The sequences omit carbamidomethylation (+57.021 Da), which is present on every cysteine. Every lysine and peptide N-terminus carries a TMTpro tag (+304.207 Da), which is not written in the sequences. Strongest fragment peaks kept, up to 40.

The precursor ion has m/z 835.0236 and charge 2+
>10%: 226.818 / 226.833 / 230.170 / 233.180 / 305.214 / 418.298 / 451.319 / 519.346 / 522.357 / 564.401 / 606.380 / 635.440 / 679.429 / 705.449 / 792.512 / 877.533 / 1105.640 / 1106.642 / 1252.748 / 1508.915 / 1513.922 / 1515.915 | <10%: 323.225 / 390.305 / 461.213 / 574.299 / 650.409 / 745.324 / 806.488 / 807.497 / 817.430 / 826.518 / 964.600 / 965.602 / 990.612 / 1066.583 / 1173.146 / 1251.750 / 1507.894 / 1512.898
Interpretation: LTSVTAIDLK
Certainty: 0.99
Alternatives: n/a
Modifications: only the fixed ones | Elemental formula: C63[13C]14H135N13[15N]4O22 | Calculated monoisotopic mass: 1668.0319 Da | Explained intensity: 45% | Backbone bonds with an ion: 9 of 9 | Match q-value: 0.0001 | From protein: FecR protein domain-containing protein (Bd1740, Q6MM97) | Protein positions: 190-199 | Neutral mass: 1668.033 Da | Stretches of unproven order: none
Peaks accounted for: 305.214 -> cleaved tag, 390.305 -> a1, 418.298 -> b1, 451.319 -> y1, 519.346 -> b2, 564.401 -> y2, 606.380 -> b3, 679.429 -> y3, 705.449 -> b4, 792.512 -> y4, 806.488 -> b5, 826.518 -> prec-NH3++, 877.533 -> b6, 964.600 -> y6, 990.612 -> b7, 1105.640 -> b8, 1106.642 -> b8 isotope, 1251.750 -> y9

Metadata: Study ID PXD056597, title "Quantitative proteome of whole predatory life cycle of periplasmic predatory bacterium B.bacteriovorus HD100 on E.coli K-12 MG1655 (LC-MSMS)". Sample species: Bdellovibrio bacteriovorus HD100. Experimental condition: strain: HD100 and K-12 MG1655; material: cell pellet; genotype: wild type; medium: Ca/HEPES buffer. Enzymatic digestion was performed using trypsin. Run on Orbitrap Fusion Lumos.